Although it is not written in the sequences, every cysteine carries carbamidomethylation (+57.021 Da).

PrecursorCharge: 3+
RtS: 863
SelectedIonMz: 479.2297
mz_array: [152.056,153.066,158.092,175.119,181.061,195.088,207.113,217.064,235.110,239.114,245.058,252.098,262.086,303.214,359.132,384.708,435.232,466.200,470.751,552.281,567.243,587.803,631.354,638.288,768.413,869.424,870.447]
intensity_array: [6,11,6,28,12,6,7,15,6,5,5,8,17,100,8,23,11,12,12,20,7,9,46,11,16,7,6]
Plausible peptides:
* M[+15.9949]NAYATHGGVDKR: 99%
Modifications: oxidation on M1
Cleavages seen: 8 of 12
Protein: Alkyl hydroperoxide reductase AhpD (ahpD, Q1LLZ6)
Position in protein: 104-116
Order not fixed by the main ion series: M1-N2, G8-D11
Peak annotations: 303.214 y2 | 631.354 y6 | 175.119 y1 | 384.708 y7^2 | 552.281 y10^2 | 262.086 b2 | 768.413 y7 | 470.751 y9^2 | 435.232 y8^2 | 587.803 y11^2 | 567.243 b11^2 | 158.092 y1-NH3 | 195.088 int(HG) | 239.114 int(TH) | 245.058 b2-NH3

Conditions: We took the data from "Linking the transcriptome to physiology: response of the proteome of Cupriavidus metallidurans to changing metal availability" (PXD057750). The sample was sourced from Cupriavidus metallidurans CH34. Sample details: medium: Tris-buffered mineral salt medium with sodium gluconate. Proteolysis: trypsin. Acquisition: HCD on Orbitrap Exploris 480.